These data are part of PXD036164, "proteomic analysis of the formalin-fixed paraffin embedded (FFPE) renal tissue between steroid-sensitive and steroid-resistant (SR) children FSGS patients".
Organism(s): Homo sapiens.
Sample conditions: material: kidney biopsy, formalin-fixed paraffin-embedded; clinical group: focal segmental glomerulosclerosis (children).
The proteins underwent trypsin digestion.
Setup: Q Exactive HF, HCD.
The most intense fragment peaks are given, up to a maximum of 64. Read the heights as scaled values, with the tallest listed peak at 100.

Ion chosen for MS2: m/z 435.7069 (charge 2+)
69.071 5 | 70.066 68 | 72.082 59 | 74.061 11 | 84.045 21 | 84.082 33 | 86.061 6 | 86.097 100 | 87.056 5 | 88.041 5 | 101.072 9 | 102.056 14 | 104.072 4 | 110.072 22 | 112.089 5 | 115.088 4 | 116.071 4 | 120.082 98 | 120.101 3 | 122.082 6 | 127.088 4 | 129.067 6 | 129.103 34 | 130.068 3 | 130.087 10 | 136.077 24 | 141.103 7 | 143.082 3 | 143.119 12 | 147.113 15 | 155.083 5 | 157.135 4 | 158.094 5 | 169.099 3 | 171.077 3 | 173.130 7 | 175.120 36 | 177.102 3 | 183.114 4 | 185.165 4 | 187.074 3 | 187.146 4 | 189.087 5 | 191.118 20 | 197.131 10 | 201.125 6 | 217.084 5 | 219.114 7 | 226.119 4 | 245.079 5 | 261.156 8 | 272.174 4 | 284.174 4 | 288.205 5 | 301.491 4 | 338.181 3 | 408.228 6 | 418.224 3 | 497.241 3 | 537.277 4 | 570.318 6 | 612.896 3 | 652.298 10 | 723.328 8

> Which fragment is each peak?
E-H2O immonium (84.045), K-NH3 immonium (84.082), N immonium (87.056), D immonium (88.041), E immonium (102.056), F immonium (120.082), y1-H2O (129.103), y1-NH3 (130.087), y1 (147.113), a2 (191.118), b2 (219.114), y2 (261.156), y3 (408.228), y4 (537.277), y5 (652.298), y6 (723.328)

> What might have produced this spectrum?
#1 FADEFNK (prob. 99%)

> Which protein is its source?
Serine hydrolase BPHL (BPHL, Q86WA6), residues 278 to 284.

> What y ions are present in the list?
y1, y2, y3, y4, y5 and y6.

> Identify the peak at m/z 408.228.
m/z 408.228 represents y3, namely the last 3 residues (FNK), charge 1+.